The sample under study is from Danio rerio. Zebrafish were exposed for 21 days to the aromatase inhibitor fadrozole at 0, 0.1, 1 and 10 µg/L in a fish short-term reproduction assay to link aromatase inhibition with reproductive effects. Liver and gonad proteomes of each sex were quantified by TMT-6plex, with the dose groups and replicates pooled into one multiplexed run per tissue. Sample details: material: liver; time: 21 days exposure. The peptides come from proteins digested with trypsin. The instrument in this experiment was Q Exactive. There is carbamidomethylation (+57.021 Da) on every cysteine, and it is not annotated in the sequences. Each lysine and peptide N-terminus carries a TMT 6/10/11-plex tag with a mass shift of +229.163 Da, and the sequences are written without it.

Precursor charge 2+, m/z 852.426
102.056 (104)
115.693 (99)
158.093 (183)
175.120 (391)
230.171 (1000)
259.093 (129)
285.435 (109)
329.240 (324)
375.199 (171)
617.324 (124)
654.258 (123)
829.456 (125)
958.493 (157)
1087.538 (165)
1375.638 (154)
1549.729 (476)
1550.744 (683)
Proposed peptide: VEELEEELEAER [confident]
Calculated monoisotopic mass: 1702.8464 Da; Explained intensity: 64%; Species: Danio rerio; Neutral mass: 1702.837 Da
Peak identities: [(102.056, "Imm-E"), (158.093, "y_1-NH3"), (175.120, "y_1"), (230.171, "tag ion"), (329.240, "b_1"), (375.199, "y_3"), (617.324, "y_5"), (829.456, "b_5"), (958.493, "b_6"), (1087.538, "b_7"), (1375.638, "y_11")]